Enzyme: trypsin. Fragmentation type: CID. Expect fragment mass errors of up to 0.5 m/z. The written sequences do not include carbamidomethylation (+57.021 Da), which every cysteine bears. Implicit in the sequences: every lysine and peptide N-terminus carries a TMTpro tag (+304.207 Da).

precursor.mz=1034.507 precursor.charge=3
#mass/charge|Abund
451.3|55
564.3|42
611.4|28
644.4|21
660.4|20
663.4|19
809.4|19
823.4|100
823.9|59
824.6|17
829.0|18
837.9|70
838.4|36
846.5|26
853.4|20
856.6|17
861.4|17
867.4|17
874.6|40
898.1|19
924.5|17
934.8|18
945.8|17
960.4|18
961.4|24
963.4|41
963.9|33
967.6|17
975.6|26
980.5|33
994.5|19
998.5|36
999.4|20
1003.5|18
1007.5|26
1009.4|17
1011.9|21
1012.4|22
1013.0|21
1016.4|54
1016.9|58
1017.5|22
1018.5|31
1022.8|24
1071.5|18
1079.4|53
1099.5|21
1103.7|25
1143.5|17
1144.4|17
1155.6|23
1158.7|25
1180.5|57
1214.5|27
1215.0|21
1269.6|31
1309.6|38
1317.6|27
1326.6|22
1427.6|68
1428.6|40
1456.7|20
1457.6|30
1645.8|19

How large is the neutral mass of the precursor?
Using (m/z − 1.00728) × 3, the mass is 3100.499 Da.

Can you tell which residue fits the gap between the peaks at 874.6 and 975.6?
Observed difference: 101.0. Matching residue: threonine (T). Residue mass: 101.0.

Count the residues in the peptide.
A total of 24 residues.

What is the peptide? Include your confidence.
{"ELLTLTQGEENLFETGDDEVIEM[Oxidation]R": "99%"}

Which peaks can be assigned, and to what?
[(451.3, "y3"), (564.3, "y4"), (663.4, "y5"), (1079.4, "y9"), (1180.5, "y10"), (1309.6, "y11"), (1456.7, "y12"), (660.4, "b3"), (874.6, "b5"), (975.6, "b6"), (1103.7, "b7"), (1645.8, "b12"), (823.4, "b12^2"), (961.4, "b14^2"), (1012.4, "b15^2"), (1155.6, "b18^2"), (1269.6, "b20^2"), (898.1, "y15-H2O^2"), (856.6, "b5-H2O")]

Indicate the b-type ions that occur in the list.
b3, b5, b6, b7, b12, b14, b15, b18 and b20.